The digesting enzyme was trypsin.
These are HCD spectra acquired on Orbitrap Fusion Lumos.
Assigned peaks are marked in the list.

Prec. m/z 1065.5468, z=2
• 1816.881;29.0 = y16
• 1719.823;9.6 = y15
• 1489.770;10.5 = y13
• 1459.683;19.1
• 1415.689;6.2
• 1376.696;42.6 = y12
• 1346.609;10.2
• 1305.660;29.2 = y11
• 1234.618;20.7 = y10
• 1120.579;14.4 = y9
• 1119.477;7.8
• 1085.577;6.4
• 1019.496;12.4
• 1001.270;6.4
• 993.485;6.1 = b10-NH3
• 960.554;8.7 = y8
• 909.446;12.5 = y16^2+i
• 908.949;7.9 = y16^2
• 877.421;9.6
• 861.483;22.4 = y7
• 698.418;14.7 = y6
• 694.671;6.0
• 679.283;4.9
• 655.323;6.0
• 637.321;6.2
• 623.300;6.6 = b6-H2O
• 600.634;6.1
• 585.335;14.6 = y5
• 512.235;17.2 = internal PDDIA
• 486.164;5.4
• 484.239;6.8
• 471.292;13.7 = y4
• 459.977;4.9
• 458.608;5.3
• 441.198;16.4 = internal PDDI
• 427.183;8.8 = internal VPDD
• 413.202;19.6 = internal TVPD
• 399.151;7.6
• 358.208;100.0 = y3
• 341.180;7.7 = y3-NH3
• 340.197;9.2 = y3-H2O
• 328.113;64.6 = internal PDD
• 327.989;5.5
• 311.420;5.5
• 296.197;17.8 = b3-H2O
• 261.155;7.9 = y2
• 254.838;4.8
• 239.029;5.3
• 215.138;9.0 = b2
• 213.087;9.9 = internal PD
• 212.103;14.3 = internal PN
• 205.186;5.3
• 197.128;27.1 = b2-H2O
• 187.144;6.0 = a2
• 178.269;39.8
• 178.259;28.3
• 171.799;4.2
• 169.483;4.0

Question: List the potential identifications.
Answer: LTVPDDIAANC(+57.02)VYLNIPNK
Reliability: 99%

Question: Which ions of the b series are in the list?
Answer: b2.